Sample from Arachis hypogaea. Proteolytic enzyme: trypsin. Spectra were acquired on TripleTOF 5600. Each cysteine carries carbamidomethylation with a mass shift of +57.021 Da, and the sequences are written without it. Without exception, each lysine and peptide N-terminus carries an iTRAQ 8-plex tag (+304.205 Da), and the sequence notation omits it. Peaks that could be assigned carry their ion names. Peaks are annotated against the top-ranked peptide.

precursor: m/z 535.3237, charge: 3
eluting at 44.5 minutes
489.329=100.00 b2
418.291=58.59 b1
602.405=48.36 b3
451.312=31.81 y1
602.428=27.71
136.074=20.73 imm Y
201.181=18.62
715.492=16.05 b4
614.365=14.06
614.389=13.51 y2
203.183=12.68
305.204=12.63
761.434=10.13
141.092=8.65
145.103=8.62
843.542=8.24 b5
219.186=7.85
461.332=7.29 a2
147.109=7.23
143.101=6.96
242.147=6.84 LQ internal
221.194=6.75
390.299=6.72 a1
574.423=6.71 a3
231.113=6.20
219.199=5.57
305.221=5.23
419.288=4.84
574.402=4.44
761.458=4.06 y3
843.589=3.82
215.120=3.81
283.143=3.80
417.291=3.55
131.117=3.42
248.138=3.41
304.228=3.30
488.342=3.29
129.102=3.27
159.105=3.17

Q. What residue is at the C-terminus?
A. That is lysine (K).

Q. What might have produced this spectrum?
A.
1) LAILQFYK (99%)

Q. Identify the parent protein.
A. Ubiquitin/ribosomal protein S27a (Ahy_Scaffold8g108421, Q06H21), residues 100 to 107; it is shared, with other genes numbering 1.

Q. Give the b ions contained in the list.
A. b1, b2, b3, b4 and b5.

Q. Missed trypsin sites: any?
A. Zero missed sites.